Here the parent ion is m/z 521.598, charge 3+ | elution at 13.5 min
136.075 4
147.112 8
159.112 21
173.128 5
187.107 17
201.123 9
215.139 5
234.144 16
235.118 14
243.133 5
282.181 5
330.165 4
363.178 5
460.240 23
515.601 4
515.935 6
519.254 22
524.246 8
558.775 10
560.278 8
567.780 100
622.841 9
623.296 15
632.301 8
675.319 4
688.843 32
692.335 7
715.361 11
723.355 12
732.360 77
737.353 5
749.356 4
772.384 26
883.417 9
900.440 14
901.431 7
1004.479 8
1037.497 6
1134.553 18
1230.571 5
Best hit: VSLEPHQGPGTPESK (prob. 0.99)
Elemental formula: C67H107N19O24
Matched intensity: 86%
Precursor neutral mass: 1561.772 Da
Peaks accounted for:
136.075 4 "none"
147.112 8 "y1"
159.112 21 "a2"
173.128 5 "SL-CO internal"
187.107 17 "b2"
201.123 9 "SL internal"
215.139 5 "LE-CO internal"
234.144 16 "y2"
235.118 14 "PH internal"
243.133 5 "LE internal"
282.181 5 "b3-H2O"
330.165 4 "SLE internal"
363.178 5 "PHQ internal"
460.240 23 "y4"
515.601 4 "none"
515.935 6 "none"
519.254 22 "y10(2+)"
524.246 8 "none"
558.775 10 "y11-H2O(2+)"
560.278 8 "none"
567.780 100 "y11(2+)"
622.841 9 "none"
623.296 15 "y12-H2O(2+)"
632.301 8 "y12(2+)"
675.319 4 "none"
688.843 32 "y13(2+)"
692.335 7 "none"
715.361 11 "y7"
723.355 12 "y14-H2O(2+)"
732.360 77 "y14(2+)"
737.353 5 "none"
749.356 4 "none"
772.384 26 "y8"
883.417 9 "y9-NH3"
900.440 14 "y9"
901.431 7 "none"
1004.479 8 "none"
1037.497 6 "y10"
1134.553 18 "y11"
1230.571 5 "none"

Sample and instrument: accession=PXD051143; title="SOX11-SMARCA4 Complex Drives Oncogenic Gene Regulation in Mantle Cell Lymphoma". Organism: Homo sapiens. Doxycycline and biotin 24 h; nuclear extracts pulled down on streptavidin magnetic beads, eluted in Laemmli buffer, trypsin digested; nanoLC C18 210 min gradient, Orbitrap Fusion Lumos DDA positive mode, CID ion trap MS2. The sample: strain: JVM2; material: nuclear protein extract; genotype: BioID2-SOX11 fusion; treatment: doxycycline 0.1 ug/mL and biotin 50 uM; time: 24 h; extract: streptavidin pull-down of biotinylated proteins. The peptides result from digestion with trypsin. Instrument used: Orbitrap Fusion Lumos. Fragmentation used: HCD.